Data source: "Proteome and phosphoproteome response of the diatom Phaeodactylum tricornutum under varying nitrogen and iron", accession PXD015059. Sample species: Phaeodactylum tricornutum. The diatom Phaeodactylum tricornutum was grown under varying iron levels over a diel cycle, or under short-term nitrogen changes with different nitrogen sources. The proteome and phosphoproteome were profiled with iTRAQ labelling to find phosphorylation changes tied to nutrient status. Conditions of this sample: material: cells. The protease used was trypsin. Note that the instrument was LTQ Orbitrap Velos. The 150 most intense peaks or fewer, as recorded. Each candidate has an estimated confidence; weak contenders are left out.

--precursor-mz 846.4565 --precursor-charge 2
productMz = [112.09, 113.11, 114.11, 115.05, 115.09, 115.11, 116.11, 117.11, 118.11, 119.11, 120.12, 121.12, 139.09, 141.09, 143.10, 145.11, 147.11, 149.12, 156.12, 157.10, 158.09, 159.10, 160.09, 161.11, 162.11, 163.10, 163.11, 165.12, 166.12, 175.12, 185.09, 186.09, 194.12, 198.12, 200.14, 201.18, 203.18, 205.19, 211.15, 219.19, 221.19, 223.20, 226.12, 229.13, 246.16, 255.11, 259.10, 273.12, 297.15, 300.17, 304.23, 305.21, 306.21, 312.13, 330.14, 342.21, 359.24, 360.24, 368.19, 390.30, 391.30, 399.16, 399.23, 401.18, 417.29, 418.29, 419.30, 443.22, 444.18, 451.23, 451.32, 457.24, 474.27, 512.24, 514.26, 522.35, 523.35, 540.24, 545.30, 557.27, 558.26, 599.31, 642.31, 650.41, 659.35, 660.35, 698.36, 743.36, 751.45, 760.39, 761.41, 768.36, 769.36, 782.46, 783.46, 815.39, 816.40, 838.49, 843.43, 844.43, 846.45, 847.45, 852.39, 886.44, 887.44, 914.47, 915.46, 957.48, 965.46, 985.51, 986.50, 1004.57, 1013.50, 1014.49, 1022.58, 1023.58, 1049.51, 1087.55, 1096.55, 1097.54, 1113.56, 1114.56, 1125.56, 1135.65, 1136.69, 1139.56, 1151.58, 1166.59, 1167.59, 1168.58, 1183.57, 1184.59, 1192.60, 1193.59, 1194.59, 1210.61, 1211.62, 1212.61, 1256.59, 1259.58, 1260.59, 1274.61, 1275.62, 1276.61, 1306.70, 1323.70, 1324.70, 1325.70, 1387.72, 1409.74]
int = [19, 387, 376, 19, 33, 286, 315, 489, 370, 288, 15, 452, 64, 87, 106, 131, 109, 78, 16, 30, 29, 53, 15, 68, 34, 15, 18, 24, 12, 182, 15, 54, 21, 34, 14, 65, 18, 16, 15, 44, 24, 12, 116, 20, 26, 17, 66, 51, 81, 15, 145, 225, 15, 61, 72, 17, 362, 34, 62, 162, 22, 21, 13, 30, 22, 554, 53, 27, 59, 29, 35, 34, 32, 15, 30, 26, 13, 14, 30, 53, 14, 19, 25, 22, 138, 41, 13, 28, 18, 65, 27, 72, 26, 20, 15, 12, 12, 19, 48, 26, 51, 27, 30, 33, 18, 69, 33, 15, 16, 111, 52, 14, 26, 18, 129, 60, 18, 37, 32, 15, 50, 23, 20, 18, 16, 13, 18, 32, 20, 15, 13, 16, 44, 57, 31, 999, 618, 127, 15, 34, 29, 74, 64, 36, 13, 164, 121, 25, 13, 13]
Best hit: [iTRAQ8plex]-IPQAAM[Oxidation]TNADLAR (almost certain, 99%)
Modifications: an iTRAQ 8-plex tag on the N-terminus and oxidation on M6 | Elemental formula: C64[13C]7H122N21[15N]O23S | Error: +0.3 ppm | Backbone bonds with an ion: 9 of 12 | Measured neutral mass: 1690.898 Da | Order not fixed by the main ion series: P2-Q3, A4-M6
Fragment matches:
175.12  y1
246.16  y2
359.24  y3
474.27  y4
545.30  y5
659.35  y6
760.39  y7
1049.51  y10
1274.61  y12
418.29  b1
158.09  y1-NH3
229.13  y2-NH3
342.21  y3-NH3
457.24  y4-NH3
642.31  y6-NH3
743.36  y7-NH3
843.43  y8-CH4SO
914.47  y9-CH4SO
985.51  y10-CH4SO
1113.56  y11-CH4SO
1210.61  y12-CH4SO
1256.59  y12-H2O
390.30  a1
846.45  precursor++
297.15  internal PQA
368.19  internal PQAA
112.09  R-NH3 immonium
113.11  reporter ion
114.11  reporter ion
115.11  reporter ion
116.11  reporter ion
117.11  reporter ion
118.11  reporter ion
119.11  reporter ion
120.12  reporter ion
121.12  reporter ion
360.24  y3 13C
391.30  a1 13C
419.30  b1 13C
660.35  y6 13C
844.43  y8-CH4SO 13C
986.50  y10-CH4SO 13C
1114.56  y11-CH4SO 13C
1211.62  y12-CH4SO 13C
1212.61  y12-CH4SO 13C2
1275.62  y12 13C